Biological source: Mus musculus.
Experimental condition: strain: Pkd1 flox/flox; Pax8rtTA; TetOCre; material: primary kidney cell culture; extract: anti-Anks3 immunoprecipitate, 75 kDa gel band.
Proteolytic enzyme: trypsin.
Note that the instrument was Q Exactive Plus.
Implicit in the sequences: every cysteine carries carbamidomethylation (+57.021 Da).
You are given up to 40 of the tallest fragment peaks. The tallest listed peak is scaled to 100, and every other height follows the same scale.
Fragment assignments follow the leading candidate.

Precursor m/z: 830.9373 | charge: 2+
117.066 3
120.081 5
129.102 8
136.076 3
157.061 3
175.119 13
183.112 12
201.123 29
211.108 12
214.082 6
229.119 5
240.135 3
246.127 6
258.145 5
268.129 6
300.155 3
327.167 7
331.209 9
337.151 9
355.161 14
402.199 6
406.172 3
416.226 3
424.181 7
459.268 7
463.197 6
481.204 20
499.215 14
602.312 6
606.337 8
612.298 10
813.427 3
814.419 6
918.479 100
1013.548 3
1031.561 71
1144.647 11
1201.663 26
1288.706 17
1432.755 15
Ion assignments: 120.081 F immonium, 175.119 y1, 201.123 a2, 211.108 b2-H2O, 229.119 b2, 258.145 a3, 268.129 b3-H2O, 331.209 y3, 355.161 b4-H2O, 459.268 y4, 499.215 b6-H2O, 606.337 y5, 612.298 b7-H2O, 814.419 y7-NH3, 918.479 y8, 1013.548 y9-H2O, 1031.561 y9, 1144.647 y10, 1201.663 y11, 1288.706 y12, 1432.755 y14
Likeliest peptide: EVGSSGLLSPQFQGVR 99%
Theoretical neutral mass: 1659.8580 Da
Error: +1.2 ppm
Intensity explained: 77%
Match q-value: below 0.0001
Protein: Protein KHNYN (Khnyn, Q80U38)